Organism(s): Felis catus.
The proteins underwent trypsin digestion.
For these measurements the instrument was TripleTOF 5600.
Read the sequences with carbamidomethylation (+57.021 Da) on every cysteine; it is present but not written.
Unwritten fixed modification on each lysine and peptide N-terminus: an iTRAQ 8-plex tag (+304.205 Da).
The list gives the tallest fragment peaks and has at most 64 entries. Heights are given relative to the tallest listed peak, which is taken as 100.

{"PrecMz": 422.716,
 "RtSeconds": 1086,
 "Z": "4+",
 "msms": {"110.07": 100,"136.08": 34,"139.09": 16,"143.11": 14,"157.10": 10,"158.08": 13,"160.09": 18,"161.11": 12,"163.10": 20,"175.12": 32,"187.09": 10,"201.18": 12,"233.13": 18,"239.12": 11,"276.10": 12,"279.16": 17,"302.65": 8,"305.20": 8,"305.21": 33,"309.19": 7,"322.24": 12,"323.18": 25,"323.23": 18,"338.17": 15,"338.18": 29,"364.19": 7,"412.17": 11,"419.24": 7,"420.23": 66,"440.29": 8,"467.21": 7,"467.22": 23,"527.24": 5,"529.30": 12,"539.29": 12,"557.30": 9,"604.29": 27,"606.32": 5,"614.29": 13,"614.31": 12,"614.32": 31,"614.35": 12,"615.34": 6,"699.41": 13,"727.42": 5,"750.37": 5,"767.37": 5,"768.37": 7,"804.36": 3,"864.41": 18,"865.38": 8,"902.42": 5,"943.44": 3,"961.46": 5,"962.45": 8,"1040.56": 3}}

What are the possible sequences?
DHGIPPYHEYR
Match confidence: 99%

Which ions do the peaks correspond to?
y1 = 175.12, y2 = 338.18, y3 = 467.22, y4 = 604.29, y4++ = 302.65, y6 = 864.41, y7 = 961.46, b1 = 420.23, b2 = 557.30, b3 = 614.32, y7-H2O = 943.44, b2-H2O = 539.29, a2 = 529.30, Imm-H = 110.07, Imm-Y = 136.08, intact tag = 305.21

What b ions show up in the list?
b1, b2 and b3.

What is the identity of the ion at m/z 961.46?
The peak at m/z 961.46 is assigned to y7, which represents the last 7 residues (PPYHEYR), charge 1+.

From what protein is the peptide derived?
Peroxidasin (PXDN, A0ABI7VQP0), residues 1381 to 1391.

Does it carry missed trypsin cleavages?
No site was missed.